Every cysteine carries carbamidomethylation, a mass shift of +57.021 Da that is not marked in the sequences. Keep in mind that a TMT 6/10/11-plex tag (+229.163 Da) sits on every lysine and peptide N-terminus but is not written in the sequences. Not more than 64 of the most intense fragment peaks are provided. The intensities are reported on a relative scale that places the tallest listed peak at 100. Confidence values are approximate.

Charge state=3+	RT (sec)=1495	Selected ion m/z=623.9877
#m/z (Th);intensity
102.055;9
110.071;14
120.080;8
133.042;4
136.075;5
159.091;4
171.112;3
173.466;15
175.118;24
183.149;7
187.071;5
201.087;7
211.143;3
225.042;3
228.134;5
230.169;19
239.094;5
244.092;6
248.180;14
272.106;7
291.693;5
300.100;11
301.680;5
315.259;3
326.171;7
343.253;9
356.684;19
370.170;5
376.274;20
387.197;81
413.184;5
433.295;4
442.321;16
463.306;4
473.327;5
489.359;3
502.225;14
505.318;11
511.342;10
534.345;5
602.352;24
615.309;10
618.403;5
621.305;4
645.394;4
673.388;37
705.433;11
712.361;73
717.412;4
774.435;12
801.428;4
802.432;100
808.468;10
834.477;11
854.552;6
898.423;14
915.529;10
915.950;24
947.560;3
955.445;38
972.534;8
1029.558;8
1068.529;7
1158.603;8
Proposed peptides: {"IVCAELGGEPLDPDR": 0.99}
Modifications: only the fixed ones
Elemental formula: C77[13C]4H133N20[15N]O27S
Explained intensity: 70%
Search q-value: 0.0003
From protein: 5'-Nucleotidase C-terminal domain-containing protein (CTHT_0064850, G0SG31)
Order not shown by the fragments: P13-D14
Ions assigned:
b_5	802.432
y_3	387.197
y_6	712.361
y_9	955.445
b_4	673.388
y_1	175.118
b_3	602.352
cleaved tag	230.169
y_6^2+	356.684
b_2	442.321
y_8	898.423
y_4	502.225
a_5	774.435
y_5	615.309
b_1	343.253
imm E	102.055
b_9	1158.603
b_7	972.534
b_8	1029.558
int PLD	326.171
y_10	1068.529
int AE	201.087
int PL-28	183.149
int GGE	244.092
y_3-17	370.170
int GE	187.071
int LGG	228.134
a_4	645.394
imm C(cam)	133.042
int PL	211.143
int LG	171.112
a_1	315.259

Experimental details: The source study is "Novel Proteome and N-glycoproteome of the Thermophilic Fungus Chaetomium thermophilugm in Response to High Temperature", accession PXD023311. Sample from Thermochaetoides thermophila. Experimental condition: strain: CGMCC 3.17990; material: mycelium; medium: CCM medium; time: 3 days growth; temperature: 30, 50 and 55 °C mixed in one TMT set; fraction: 4. Digestion enzyme: trypsin. Instrument: Q Exactive Plus; fragmentation: HCD.